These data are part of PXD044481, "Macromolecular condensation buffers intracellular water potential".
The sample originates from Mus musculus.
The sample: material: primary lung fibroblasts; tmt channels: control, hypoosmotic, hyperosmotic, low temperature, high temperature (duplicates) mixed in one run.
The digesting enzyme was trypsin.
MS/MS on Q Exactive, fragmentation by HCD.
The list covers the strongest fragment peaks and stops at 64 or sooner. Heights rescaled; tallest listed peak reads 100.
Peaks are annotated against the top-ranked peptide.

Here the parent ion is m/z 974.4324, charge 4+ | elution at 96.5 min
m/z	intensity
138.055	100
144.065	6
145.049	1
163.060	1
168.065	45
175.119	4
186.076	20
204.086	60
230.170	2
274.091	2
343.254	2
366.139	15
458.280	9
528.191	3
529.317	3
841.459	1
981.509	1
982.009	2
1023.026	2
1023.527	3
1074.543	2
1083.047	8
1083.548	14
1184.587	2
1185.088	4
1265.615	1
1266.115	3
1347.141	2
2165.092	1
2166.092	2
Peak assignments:
ion	m/z
y(1)	175.119
b(1)	343.254
b(2)	458.280
b(3)	529.317
b(6)	841.459
oxonium HexNAc fragment	138.055
oxonium HexNAc fragment	144.065
oxonium HexNAc-2H2O	168.065
oxonium HexNAc-H2O	186.076
oxonium HexNAc	204.086
oxonium HexHexNAc	366.139
oxonium Hex2HexNAc	528.191
Y0^2+	981.509
Y1^2+	1083.047
Y2^2+	1184.587
Y3^2+	1265.615
Y1	2165.092
tag ion	230.170
Y0^2+ 13C	982.009
Y1^2+ 13C	1083.548
Y2^2+ 13C	1185.088
Y3^2+ 13C	1266.115
Y1 13C	2166.092
Match: [TMT6plex]-LDAPTNLQFVNETDR plus an N-glycan near 1931 Da; its composition is open, taking the precursor as the M+2 isotope peak, probability 90%
Precursor neutral mass: 3893.700 Da